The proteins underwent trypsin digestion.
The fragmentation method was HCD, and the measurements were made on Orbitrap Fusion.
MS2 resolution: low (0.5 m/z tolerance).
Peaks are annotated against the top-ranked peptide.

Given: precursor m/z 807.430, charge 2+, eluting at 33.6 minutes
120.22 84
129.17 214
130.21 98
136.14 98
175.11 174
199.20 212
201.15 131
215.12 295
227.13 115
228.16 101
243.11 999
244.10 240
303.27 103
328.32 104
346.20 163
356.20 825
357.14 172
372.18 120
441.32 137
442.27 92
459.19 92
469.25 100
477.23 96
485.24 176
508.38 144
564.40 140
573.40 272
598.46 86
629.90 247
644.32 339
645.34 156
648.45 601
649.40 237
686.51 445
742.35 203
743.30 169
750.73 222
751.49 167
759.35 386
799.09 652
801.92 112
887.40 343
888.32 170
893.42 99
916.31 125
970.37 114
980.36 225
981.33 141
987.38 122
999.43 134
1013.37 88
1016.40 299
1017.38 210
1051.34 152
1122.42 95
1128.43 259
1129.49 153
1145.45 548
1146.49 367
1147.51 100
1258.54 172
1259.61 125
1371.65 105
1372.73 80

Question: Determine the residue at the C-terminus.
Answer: Asparagine [N].

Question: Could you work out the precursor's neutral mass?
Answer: First m/z − 1.00728, then × 2: 1612.845 Da.

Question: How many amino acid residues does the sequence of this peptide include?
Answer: It contains 15 residues.

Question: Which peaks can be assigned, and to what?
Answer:
a2 215.12
b2 243.11
y3 303.27
a3 328.32
b3 356.20
b3 iso1 357.14
a4 441.32
b4 469.25
y6 or y11(2+) 573.40
b5 598.46
y12(2+) 629.90
y7 644.32
y7 iso1 645.34
y13(2+) 686.51
y8 759.35
y9 887.40
y9 iso1 888.32
b8 970.37
y10-NH3 999.43
y10 1016.40
y10 iso1 1017.38
y11 1145.45
y11 iso1 1146.49
y12 1258.54
y12 iso1 1259.61
y13 1371.65
y13 iso1 1372.73

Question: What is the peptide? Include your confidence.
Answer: IELIEEKDAGRGLGN, probability 0.98

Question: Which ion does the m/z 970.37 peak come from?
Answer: The peak at m/z 970.37 is b8: the first 8 residues (IELIEEKD), charge 1+.

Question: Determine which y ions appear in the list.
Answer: y3, y7, y8, y9, y10, y11, y12 and y13.